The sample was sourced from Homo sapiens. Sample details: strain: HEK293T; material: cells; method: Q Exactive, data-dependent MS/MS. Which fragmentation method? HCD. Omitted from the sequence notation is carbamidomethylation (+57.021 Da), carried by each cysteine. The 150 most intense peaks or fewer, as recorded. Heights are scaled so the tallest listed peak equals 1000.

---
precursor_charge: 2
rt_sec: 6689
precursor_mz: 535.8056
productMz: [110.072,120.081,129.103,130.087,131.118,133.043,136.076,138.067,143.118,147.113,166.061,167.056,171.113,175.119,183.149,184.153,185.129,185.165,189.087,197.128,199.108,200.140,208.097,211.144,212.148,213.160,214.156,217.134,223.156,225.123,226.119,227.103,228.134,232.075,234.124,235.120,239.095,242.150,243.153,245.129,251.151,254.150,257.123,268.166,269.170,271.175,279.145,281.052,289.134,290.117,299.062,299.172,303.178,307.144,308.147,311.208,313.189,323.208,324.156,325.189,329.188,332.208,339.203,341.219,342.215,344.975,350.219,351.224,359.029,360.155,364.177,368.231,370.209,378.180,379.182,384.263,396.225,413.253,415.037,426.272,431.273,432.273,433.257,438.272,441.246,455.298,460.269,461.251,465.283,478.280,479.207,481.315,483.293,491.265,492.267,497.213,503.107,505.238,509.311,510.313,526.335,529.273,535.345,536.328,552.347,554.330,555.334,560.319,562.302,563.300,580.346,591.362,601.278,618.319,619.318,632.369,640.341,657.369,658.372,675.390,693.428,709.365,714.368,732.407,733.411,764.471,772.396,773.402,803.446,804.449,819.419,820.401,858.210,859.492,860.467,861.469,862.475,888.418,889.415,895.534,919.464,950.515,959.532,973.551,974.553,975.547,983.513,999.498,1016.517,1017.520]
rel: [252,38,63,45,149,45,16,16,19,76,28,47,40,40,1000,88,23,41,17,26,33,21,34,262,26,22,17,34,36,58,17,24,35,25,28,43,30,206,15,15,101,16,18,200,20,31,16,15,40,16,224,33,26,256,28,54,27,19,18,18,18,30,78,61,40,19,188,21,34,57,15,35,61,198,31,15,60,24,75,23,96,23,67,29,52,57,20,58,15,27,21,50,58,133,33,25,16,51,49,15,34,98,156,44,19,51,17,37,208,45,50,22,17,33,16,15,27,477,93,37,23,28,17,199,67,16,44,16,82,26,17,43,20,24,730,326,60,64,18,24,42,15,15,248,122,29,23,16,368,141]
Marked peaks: 147.113 y1+ | 307.144 y2+ | 378.180 y3+ | 491.265 y4+ | 562.302 y5+ | 675.390 y6+ | 732.407 y7+ | 803.446 y8+ | 860.467 y9+ | 973.551 y10+ | 211.144 b2+ | 268.166 b3+ | 339.203 b4+ | 396.225 b5+ | 509.311 b6+ | 580.346 b7+ | 693.428 b8+ | 764.471 b9+ | 129.103 y1-H2O+ | 130.087 y1-NH3+ | 289.134 y2-H2O+ | 290.117 y2-NH3+ | 183.149 a2+ | 311.208 a4+ | 368.231 a5+ | 481.315 a6+ | 552.347 a7+ | 143.118 internal-LG-CO | 171.113 internal-LG | 185.129 internal-IA | 232.075 internal-AC | 242.150 internal-LGA | 299.172 internal-LGAG | 313.189 internal-AGIA | 133.043 immonium C(cam) | 184.153 a2+ isotope | 212.148 b2+ isotope | 243.153 internal-LGA isotope | 269.170 b3+ isotope | 308.147 y2+ isotope | 379.182 y3+ isotope | 492.267 y4+ isotope | 510.313 b6+ isotope | 563.300 y5+ isotope | 733.411 y7+ isotope | 804.449 y8+ isotope | 861.469 y9+ isotope | 862.475 y9+ 2nd isotope | 974.553 y10+ isotope
First choice: PLGAGIALACK, almost certain, 99%
Mods: only the fixed ones | Calculated monoisotopic mass: 1069.5954 Da | Precursor mass error: +1.2 ppm | Bond coverage: 10 of 10 | Measured neutral mass: 1069.597 Da | Stretches of unproven order: none